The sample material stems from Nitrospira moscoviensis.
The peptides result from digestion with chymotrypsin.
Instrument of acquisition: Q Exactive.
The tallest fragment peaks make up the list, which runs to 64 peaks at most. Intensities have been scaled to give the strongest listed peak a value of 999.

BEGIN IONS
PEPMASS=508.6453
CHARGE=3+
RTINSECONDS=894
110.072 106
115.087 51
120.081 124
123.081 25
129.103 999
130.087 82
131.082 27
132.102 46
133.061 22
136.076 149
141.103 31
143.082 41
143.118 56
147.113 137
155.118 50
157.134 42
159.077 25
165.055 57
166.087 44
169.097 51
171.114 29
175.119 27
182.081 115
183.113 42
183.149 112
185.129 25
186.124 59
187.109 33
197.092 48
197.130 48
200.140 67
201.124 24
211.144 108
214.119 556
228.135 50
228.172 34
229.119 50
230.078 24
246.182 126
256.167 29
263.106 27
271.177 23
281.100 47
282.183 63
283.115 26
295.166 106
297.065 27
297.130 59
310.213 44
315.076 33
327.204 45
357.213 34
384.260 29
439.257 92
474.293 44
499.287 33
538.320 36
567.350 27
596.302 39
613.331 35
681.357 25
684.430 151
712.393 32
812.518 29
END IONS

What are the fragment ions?
147.11: y1, 246.18: y2, 474.29: y4, 684.43: y6, 812.52: y7, 200.14: b2, 271.18: b3, 384.26: b4, 499.29: b5, 613.33: b6, 712.39: b7, 129.10: y1-18, 130.09: y1-17, 228.17: y2-18, 357.21: y3-18, 183.11: b2-17, 596.30: b6-17

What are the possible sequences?
  KAAIDNVKPIVEVK (confident)

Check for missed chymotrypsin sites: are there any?
Zero missed sites.

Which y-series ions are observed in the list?
y1, y2, y4, y6 and y7.

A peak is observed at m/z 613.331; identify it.
The ion at m/z 613.331 is b6, corresponding to the first 6 residues (KAAIDN), charge 1+.